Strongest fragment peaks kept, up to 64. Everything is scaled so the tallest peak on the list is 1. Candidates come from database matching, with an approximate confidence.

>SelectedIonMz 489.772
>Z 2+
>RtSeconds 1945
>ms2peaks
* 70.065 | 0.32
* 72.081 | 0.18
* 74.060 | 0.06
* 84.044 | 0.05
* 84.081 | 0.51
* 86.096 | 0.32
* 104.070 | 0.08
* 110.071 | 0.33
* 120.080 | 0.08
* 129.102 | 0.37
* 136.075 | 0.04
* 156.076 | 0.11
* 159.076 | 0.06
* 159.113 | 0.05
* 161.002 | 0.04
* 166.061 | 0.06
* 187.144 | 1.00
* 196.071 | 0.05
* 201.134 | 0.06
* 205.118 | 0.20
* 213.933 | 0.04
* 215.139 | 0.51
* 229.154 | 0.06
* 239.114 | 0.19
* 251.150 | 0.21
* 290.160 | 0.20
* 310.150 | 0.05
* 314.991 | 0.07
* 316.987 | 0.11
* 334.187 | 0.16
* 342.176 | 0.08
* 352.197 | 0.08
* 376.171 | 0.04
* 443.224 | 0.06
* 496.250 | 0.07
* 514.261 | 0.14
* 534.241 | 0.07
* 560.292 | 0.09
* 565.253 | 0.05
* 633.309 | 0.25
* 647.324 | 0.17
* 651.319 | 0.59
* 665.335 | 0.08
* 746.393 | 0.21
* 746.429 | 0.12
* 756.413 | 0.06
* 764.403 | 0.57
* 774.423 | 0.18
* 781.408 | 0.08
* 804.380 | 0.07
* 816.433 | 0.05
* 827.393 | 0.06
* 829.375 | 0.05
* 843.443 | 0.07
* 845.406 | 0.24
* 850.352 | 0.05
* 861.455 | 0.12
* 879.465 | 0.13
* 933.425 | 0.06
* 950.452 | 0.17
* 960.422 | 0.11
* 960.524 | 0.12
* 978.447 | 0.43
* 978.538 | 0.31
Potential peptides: {"TIIHATHSV": 0.99}
PTMs: none
Molecular formula: C43H71N13O13
Backbone bonds with an ion: 7 of 8
Protein: Tectonin beta-propeller repeat-containing protein 2 (TECPR2, O15040)
Precursor neutral mass: 977.529 Da
Matched peaks: 72.081: immonium V, 74.060: a1, 86.096: immonium L/I, 110.071: immonium H, 187.144: a2, 205.118: y2, 215.139: b2, 239.114: TH internal, 251.150: IH internal, 310.150: HAT internal, 342.176: y3, 443.224: y4, 496.250: y5-H2O, 514.261: y5, 633.309: y6-H2O, 651.319: y6, 746.393: y7-H2O, 746.429: a7, 756.413: b7-H2O, 764.403: y7, 774.423: b7, 843.443: b8-H2O, 861.455: b8, 978.538: prec

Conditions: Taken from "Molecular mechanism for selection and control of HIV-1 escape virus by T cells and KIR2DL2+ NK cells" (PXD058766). Species in the dataset: Homo sapiens and Human immunodeficiency virus 1. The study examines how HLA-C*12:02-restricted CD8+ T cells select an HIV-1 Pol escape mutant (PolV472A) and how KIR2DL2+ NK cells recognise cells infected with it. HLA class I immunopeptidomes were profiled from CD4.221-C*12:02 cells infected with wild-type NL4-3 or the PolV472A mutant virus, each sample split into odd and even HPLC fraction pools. Sample conditions: strain: CD4.221-C*12:02; material: B lymphoblastoid cells; treatment: HIV-1 NL4-3 infection; genotype: virus wild type; time: 3 days post infection; extract: HLA class I peptides (W6/32 immunoprecipitation); fraction: odd fraction pool. The peptides were measured without protease digestion. Acquisition instrument: Q Exactive HF.